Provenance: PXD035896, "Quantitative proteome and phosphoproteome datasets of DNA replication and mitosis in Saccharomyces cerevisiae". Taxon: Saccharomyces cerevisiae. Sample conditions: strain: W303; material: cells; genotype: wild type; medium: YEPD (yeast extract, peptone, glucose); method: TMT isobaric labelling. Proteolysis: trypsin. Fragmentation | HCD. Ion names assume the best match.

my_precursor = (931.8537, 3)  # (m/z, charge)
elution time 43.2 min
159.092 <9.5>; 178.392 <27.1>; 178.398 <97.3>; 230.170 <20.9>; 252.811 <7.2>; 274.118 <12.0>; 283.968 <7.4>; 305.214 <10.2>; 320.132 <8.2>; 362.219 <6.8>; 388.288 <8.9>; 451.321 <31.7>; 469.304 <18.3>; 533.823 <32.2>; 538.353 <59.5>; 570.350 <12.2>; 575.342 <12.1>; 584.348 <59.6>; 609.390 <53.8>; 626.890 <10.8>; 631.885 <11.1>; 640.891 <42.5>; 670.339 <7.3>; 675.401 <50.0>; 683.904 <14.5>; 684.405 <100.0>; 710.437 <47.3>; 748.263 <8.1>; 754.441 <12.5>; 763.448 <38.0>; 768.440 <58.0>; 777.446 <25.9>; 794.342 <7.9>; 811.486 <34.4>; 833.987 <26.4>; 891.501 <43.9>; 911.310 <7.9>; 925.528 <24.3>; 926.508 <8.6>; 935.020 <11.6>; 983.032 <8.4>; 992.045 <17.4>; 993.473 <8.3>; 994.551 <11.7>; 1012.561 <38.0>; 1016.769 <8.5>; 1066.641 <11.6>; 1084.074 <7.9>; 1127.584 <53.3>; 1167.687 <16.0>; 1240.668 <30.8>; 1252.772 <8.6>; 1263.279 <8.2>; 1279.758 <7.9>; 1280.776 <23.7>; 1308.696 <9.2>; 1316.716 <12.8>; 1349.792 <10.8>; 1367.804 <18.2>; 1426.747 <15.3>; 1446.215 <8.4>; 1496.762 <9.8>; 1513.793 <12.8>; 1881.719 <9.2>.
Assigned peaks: [(451.321, "y1 +K[+304.2071]"), (538.353, "y2 +S"), (609.390, "y3 +A"), (710.437, "y4 +T"), (811.486, "y5 +T"), (925.528, "y6 +N"), (1012.561, "y7 +S"), (1127.584, "y8 +D"), (1240.668, "y9 +L"), (1426.747, "y10 +W"), (1513.793, "y11 +S"), (469.304, "b3^2+ +[+304.2071]-K[+304.2071]AE"), (1066.641, "b4 +E"), (533.823, "b4^2+"), (1167.687, "b5 +T"), (584.348, "b5^2+"), (1280.776, "b6 +I"), (640.891, "b6^2+"), (1367.804, "b7 +S"), (684.405, "b7^2+"), (777.446, "b8^2+ +W"), (833.987, "b9^2+ +L"), (891.501, "b10^2+ +D"), (935.020, "b11^2+ +S"), (992.045, "b12^2+ +N"), (994.551, "y7-H2O"), (1496.762, "y11-NH3"), (575.342, "b5-H2O^2+"), (631.885, "b6-H2O^2+"), (1349.792, "b7-H2O"), (675.401, "b7-H2O^2+"), (768.440, "b8-H2O^2+"), (926.508, "b11-NH3^2+"), (983.032, "b12-H2O^2+"), (1084.074, "b14-H2O^2+"), (1252.772, "a6"), (274.118, "internal SW"), (159.092, "immonium W"), (305.214, "intact tag")]
Candidate: [+304.2071]-K[+304.2071]AEETISWLDSNTTASK[+304.2071], 99%
Modifications: a TMTpro tag on the N-terminus, a TMTpro tag on K1 and a TMTpro tag on K17
Elemental formula: C104[13C]21H204N24[15N]6O40
Explained intensity: 74%
Bonds covered: 14 of 16
From protein: Heat shock protein SSA1 (SSA1, P10591)
Stretches of unproven order: K1-E3